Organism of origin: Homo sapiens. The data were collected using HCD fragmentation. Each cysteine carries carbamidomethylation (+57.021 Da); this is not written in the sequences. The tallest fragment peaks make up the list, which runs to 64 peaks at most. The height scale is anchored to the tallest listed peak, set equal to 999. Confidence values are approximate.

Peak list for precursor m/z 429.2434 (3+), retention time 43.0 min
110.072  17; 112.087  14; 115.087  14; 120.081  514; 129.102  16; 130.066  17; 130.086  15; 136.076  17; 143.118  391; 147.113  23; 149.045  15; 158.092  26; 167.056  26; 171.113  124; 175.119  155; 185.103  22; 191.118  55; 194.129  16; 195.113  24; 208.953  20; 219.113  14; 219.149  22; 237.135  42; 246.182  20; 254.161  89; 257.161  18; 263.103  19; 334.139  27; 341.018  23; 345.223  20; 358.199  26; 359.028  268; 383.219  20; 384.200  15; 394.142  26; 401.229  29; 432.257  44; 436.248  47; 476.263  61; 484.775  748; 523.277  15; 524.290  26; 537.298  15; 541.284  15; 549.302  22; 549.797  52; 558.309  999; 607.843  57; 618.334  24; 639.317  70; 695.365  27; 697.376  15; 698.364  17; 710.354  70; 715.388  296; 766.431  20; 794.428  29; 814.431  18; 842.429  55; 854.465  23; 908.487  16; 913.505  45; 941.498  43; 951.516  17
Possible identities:
1) AVFPRPWSAVR	99%
Modified residues: none
Chemical formula: C61H92N18O13
Calculated mass: 1284.7091 Da
From protein: Acid phosphatase type 7 (ACP7, Q6ZNF0)
Neutral mass: 1284.708 Da
Order taken from the database: A9-V10
Peak assignments: 112.087 immonium R-NH3; 120.081 immonium F; 143.118 a2; 158.092 y1-NH3; 171.113 b2; 175.119 y1; 254.161 int(PR); 257.161 y2-NH3; 345.223 y3; 358.199 y6++; 401.229 int(FPR); 432.257 y4; 436.248 y7++; 476.263 y8-NH3++; 484.775 y8++; 549.302 y9-H2O++; 549.797 y9-NH3++; 558.309 y9++; 607.843 y10++; 618.334 y5; 695.365 int(PRPWSA); 697.376 y6-H2O; 698.364 y6-NH3; 715.388 y6; 854.465 b7; 913.505 a8; 941.498 b8; 951.516 y8-NH3